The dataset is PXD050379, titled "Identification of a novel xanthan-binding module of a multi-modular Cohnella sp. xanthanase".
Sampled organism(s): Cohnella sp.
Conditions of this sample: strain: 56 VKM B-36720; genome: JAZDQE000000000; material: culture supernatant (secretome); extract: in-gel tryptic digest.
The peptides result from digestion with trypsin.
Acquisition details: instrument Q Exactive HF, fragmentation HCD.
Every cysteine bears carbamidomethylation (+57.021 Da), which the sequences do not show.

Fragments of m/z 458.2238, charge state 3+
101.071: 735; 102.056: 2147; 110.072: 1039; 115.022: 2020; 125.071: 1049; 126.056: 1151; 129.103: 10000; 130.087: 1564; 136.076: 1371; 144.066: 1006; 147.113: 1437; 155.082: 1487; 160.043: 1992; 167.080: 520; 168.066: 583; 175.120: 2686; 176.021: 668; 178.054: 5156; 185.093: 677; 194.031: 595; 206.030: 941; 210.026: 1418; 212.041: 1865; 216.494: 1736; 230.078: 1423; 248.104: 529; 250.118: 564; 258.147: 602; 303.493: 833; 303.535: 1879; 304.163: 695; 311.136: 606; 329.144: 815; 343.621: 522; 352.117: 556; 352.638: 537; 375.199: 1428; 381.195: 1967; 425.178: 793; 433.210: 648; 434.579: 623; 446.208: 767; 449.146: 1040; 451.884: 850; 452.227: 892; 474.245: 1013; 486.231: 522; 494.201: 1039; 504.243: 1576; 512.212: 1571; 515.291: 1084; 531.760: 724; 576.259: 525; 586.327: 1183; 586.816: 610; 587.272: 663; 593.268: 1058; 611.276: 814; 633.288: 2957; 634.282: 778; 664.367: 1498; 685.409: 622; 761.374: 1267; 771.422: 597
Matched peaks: 175.120 y1, 304.163 y2, 375.199 y3, 504.243 y4, 633.288 y5, 761.374 y6, 381.195 y6++, 474.245 y8++, 531.760 y9++, 311.136 b3, 486.231 y4-H2O, 587.272 y10-NH3++, 155.082 a2, 101.071 Imm-Q, 102.056 Imm-E
Assignment: [Gln->pyro-Glu]-QAQDSVKEEAER
Estimated confidence: 90%
Runners-up: none close
Modifications: cyclisation to pyroglutamate on the N-terminus; Chemical formula: C55H89N17O24; Theoretical neutral mass: 1371.6266 Da; Share of listed intensity explained: 25%; Bond coverage: 8 of 11; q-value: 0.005; Measured neutral mass: 1371.650 Da